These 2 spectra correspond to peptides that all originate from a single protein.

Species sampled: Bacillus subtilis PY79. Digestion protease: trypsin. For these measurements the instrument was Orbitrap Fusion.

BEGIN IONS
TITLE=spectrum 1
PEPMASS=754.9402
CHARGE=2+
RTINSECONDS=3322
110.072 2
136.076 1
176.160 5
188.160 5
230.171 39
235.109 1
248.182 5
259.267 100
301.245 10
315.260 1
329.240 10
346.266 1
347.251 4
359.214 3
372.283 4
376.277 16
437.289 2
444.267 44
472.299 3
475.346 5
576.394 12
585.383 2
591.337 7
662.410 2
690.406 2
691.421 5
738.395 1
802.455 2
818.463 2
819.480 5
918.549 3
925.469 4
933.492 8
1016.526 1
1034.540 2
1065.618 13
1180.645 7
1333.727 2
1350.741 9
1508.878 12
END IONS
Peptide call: [+229.1629]-VN[+0.9840]FVQDTVK[+229.1629]
P(correct): 99%
Runners-up: none found
Labelled peaks:
376.277	y1
475.346	y2
576.394	y3
691.421	y4
819.480	y5
918.549	y6
1065.618	y7
1180.645	y8
329.240	b1
444.267	b2
591.337	b3
690.406	b4
818.463	b5
933.492	b6
1034.540	b7
802.455	y5-NH3
1016.526	b7-H2O
301.245	a1
662.410	a4
1508.878	p
230.171	intact tag

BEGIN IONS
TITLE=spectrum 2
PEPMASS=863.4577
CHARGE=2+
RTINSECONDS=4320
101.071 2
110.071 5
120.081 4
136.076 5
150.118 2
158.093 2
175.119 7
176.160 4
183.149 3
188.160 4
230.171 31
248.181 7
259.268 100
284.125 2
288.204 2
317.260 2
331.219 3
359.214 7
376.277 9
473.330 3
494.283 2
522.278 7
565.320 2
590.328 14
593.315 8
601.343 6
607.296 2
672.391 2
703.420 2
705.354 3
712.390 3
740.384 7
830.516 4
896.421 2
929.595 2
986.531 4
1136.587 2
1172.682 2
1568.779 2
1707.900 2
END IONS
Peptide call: [+229.1629]-EYAFPIAN[+0.9840]INTSR
P(correct): 99%
Runners-up: none found
Labelled peaks:
175.119	y1
590.328	y5
705.354	y6
986.531	y9
359.214	b1
522.278	b2
593.315	b3
740.384	b4
1136.587	b8
158.093	y1-NH3
331.219	a1
494.283	a2
565.320	a3
712.390	a4
120.081	immonium F
136.076	immonium Y
230.171	intact tag

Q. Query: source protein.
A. NADH dehydrogenase-like protein YumB (yumB, O05267).

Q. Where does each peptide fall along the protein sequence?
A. VNFVQDTVK (76-84), EYAFPIANINTSR (123-135).

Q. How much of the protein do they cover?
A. The protein has 406 residues and they cover 22 of them (5%).